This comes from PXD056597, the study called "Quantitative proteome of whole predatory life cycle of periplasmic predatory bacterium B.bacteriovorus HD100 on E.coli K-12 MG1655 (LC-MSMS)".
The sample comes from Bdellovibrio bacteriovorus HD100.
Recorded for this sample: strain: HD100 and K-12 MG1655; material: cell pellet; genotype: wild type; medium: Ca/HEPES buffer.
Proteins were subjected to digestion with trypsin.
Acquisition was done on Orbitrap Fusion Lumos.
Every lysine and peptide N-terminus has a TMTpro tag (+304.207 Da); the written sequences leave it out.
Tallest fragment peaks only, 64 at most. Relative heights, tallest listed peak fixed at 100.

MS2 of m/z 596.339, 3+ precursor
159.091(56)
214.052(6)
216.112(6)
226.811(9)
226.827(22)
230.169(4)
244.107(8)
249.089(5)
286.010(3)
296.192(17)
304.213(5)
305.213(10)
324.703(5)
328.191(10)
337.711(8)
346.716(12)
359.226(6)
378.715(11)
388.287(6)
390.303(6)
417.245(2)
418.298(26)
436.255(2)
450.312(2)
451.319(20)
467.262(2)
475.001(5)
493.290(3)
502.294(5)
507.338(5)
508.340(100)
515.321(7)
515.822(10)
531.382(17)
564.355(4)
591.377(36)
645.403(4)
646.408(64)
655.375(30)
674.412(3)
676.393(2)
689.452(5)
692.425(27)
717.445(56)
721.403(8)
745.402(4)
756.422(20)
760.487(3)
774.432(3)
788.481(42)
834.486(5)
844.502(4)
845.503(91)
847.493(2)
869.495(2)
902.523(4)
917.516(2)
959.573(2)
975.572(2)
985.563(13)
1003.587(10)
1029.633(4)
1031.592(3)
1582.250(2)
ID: LLDAAGWTM(ox)GK (99%)
Modified residues: oxidation on M9; Bond coverage: 10 of 10; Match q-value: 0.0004; Observed mass: 1785.995 Da; Residues the ladder does not order: none
Peak identities:
| m/z | ion |
|---|---|
| 159.091 | immonium W |
| 216.112 | internal GW-CO |
| 244.107 | internal GW |
| 249.089 | internal TM(ox) |
| 296.192 | y3-CH4SO++ |
| 305.213 | cleaved tag |
| 328.191 | y3++ |
| 346.716 | y4-CH4SO++ |
| 378.715 | y4++ |
| 390.303 | a1 |
| 418.298 | b1 |
| 451.319 | y1 |
| 508.340 | y2 |
| 531.382 | b2 |
| 591.377 | y3-CH4SO |
| 646.408 | b3 |
| 655.375 | y3 |
| 689.452 | a4 |
| 692.425 | y4-CH4SO |
| 717.445 | b4 |
| 756.422 | y4 |
| 760.487 | a5 |
| 788.481 | b5 |
| 845.503 | b6 |
| 1003.587 | a7 |
| 1031.592 | b7 |